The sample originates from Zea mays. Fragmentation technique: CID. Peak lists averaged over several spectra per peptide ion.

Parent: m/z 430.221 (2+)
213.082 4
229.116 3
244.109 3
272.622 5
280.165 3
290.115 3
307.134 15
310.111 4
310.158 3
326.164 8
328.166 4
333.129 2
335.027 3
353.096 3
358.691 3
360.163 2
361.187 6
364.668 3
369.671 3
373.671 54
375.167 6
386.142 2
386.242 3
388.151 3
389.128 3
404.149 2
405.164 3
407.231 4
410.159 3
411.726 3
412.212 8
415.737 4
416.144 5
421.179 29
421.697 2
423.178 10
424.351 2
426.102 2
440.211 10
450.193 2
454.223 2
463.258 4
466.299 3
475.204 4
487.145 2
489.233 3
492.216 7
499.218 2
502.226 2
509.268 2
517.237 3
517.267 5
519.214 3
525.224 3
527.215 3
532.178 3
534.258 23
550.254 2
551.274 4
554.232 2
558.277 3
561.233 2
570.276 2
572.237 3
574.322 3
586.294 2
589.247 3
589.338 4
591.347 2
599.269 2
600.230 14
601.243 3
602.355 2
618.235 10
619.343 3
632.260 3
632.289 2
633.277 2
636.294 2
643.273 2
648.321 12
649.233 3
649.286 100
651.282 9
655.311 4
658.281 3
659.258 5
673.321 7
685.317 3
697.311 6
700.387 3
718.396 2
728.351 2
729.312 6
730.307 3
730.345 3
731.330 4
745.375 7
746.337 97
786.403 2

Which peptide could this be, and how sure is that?
LPDLNC(cam)K
Probability: 99%

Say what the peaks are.
213.08 [int. PD]; 229.12 [int. DL]; 290.12 [y2-17]; 307.13 [y2]; 326.16 [b3]; 364.67 [y6-18^2]; 373.67 [y6^2]; 388.15 [int. LNC(cam)]; 404.15 [y3-17]; 421.18 [y3]; 421.70 [precursor-17^2]; 440.21 [int. PDLN]; 517.24 [y4-17]; 534.26 [y4]; 600.23 [int. PDLNC(cam)]; 601.24 [int. PDLNC(cam) 13C]; 632.26 [y5-17]; 649.29 [y5]; 729.31 [y6-17]; 730.31 [y6-17 13C]; 746.34 [y6]

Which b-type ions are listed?
b3.

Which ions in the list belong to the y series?
y2, y3, y4, y5 and y6.

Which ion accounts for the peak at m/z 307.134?
The signal at m/z 307.134 corresponds to y2, namely the last 2 residues (CK), charge 1+.